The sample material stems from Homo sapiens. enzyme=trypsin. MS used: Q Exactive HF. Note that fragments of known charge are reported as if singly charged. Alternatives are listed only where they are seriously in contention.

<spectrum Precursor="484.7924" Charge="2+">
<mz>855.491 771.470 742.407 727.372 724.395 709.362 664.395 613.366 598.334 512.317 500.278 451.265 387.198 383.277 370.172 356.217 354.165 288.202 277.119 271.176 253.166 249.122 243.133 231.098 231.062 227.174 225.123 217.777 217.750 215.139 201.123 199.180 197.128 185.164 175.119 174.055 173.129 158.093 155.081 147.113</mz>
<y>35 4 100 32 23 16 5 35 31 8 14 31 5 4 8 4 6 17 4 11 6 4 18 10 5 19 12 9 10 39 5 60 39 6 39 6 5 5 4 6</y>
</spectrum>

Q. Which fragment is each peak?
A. 742.407 [y6] | 199.180 [a2] | 215.139 [int. LE-28] | 855.491 [y7] | 613.366 [y5] | 724.395 [y6-18] | 227.174 [b2] | 243.133 [int. LE] | 500.278 [y4] | 225.123 [int. LE-18] | 231.098 [y2] | 370.172 [y3-17] | 512.317 [int. ELLR] | 387.198 [y3] | 383.277 [int. LLR] | 356.217 [b3]

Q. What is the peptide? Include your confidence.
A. ILELLRPD - secure

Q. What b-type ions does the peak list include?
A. b2 and b3.

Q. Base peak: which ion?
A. The ion at m/z 742.407 is y6, corresponding to the last 6 residues (ELLRPD), charge 1+.

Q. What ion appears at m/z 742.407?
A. The identity of the m/z 742.407 peak is y6: the last 6 residues (ELLRPD), charge 1+.